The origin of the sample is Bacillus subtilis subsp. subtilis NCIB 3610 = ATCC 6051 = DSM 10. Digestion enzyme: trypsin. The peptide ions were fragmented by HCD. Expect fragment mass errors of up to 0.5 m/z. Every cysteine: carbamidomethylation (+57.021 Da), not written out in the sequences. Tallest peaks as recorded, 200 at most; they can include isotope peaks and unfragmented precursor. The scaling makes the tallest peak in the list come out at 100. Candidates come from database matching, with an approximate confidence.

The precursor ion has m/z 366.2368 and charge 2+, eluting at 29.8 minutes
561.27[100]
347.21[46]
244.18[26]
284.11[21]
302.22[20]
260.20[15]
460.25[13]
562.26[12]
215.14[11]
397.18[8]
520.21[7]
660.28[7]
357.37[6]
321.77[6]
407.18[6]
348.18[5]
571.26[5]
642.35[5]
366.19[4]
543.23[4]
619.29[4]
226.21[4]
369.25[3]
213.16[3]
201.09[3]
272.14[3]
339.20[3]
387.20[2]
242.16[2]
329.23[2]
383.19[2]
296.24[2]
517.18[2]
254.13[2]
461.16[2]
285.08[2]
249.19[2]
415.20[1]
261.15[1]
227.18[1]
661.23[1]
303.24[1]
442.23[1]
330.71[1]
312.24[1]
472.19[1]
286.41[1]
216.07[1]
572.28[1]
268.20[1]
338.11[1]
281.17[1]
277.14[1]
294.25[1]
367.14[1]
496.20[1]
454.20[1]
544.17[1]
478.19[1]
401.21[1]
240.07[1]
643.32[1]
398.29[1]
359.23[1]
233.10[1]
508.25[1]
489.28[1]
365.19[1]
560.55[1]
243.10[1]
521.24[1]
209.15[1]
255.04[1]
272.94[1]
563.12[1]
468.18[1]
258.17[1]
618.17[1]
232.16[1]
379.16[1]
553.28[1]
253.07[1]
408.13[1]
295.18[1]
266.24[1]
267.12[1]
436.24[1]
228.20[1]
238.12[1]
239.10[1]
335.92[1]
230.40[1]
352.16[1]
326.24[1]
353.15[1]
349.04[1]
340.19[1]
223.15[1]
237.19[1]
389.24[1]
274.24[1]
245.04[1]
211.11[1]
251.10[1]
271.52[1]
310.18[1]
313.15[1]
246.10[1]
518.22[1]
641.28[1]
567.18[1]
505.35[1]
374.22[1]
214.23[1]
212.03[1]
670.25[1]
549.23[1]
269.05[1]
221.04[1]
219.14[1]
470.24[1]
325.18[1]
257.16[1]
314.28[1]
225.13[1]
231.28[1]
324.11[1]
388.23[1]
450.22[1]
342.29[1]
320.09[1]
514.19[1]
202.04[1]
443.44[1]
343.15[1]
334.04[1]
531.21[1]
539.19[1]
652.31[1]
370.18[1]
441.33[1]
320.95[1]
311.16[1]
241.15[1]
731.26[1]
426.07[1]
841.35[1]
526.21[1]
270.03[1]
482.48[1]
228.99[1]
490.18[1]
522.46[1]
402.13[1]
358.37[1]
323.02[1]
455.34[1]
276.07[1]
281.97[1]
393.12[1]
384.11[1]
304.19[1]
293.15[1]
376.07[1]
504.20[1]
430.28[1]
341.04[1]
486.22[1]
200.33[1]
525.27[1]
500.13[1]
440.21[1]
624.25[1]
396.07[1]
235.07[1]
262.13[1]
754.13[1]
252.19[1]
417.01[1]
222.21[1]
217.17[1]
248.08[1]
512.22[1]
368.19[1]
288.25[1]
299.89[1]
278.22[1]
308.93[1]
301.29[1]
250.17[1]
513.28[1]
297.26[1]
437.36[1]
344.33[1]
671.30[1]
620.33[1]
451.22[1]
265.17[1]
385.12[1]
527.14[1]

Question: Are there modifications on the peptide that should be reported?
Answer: None to report.

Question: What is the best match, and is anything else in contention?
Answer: AVTISIK
Match confidence: very strong

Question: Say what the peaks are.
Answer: y2 +IK = 260.20, y3 +S = 347.21, y4 +I = 460.25, y5 +T = 561.27, y6 +V = 660.28, b3 +AVT = 272.14, y2-H2O = 242.16, y3-H2O = 329.23, y5-H2O = 543.23, y6-H2O = 642.35, a3 = 244.18, y4 isotope = 461.16, y5-H2O isotope = 544.17, y5 isotope = 562.26, y6-H2O isotope = 643.32, y6 isotope = 661.23

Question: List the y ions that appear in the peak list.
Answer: y2, y3, y4, y5 and y6.

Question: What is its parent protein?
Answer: Aliphatic sulfonates import ATP-binding protein SsuB (ssuB, P97027), residues 2 to 8.

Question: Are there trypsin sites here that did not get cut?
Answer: None.

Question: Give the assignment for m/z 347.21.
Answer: At m/z 347.21: y3, corresponding to the last 3 residues (SIK), charge 1+.